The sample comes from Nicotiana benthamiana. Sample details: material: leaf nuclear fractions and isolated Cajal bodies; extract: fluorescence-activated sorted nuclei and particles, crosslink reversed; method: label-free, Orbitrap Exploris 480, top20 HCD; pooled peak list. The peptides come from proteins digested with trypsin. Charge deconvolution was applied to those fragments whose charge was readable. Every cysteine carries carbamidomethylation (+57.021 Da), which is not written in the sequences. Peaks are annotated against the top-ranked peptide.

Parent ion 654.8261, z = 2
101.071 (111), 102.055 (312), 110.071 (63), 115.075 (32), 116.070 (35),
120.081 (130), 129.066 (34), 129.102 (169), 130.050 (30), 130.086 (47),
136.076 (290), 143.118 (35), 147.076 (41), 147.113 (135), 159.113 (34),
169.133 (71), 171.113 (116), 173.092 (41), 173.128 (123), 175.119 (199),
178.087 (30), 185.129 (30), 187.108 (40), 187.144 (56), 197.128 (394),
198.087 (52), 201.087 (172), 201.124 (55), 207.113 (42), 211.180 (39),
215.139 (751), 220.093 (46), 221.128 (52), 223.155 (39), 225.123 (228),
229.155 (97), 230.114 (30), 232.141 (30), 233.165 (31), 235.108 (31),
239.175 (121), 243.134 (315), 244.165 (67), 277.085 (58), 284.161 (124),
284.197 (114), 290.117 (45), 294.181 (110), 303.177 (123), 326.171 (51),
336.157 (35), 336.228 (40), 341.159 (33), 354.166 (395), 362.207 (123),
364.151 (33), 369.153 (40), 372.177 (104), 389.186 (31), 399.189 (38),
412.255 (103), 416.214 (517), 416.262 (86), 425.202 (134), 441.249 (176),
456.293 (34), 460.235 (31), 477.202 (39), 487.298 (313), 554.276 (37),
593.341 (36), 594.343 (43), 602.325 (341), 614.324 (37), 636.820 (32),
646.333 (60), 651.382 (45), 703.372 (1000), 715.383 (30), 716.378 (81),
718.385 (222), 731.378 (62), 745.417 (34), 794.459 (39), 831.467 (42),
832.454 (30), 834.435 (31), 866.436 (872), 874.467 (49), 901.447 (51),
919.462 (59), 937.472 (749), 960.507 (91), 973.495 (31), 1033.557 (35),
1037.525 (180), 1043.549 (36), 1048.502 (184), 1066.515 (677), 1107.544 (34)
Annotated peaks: 101.071: imm(Q), 102.055: a1, 136.076: imm(Y), 173.092: internal EA-CO, 175.119: y1, 185.129: internal AI, 201.087: internal EA, 207.113: internal AY-CO, 215.139: a2, 225.123: b2-H2O, 235.108: internal AY, 243.134: b2, 303.177: y2, 336.157: internal AYT, 354.166: b3-H2O, 364.151: internal EAY, 372.177: b3, 416.262: y3, 425.202: b4-H2O, 460.235: y8-H2O++, 487.298: y4, 602.325: y5, 703.372: y6, 866.436: y7, 919.462: y8-H2O, 937.472: y8, 1048.502: y9-H2O, 1066.515: y9
Shortlist:
* ELEAYTDAIQR, probability 99%
Molecular formula: C56H89N15O21; Theoretical neutral mass: 1307.6357 Da; Error: +1.5 ppm; Matched intensity: 59%; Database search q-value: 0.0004; Measured neutral mass: 1307.638 Da; Order not shown by the fragments: E1-L2